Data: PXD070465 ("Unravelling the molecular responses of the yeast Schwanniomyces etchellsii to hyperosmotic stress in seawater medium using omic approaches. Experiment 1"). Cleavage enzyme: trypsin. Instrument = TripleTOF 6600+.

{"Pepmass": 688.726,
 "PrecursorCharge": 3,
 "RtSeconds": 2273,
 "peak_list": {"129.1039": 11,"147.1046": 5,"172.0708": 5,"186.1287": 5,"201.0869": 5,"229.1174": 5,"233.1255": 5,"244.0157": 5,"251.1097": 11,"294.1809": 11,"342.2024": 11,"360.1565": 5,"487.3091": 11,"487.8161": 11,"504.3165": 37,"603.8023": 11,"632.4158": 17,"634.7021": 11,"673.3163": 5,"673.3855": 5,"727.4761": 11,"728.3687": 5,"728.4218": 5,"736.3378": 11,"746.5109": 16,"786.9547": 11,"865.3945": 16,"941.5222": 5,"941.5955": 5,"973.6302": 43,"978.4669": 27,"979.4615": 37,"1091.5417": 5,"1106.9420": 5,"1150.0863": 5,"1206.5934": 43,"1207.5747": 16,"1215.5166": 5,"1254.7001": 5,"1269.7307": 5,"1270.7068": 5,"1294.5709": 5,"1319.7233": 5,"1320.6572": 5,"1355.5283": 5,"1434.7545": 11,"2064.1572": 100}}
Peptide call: YSIKEDEILDILKPLFK, probability 0.99
Modifications: none
Calculated monoisotopic mass: 2063.1554 Da
Intensity explained: 53%
Cleavages seen: 9 of 16
Annotation: 129.1039 is y1-H2O, 294.1809 is y2, 342.2024 is int ILD, 487.3091 is y8++, 504.3165 is y4, 603.8023 is b10++, 632.4158 is y5, 736.3378 is b6, 786.9547 is y13++, 865.3945 is b7, 978.4669 is b8, 1091.5417 is b9, 1206.5934 is b10, 2064.1572 is prec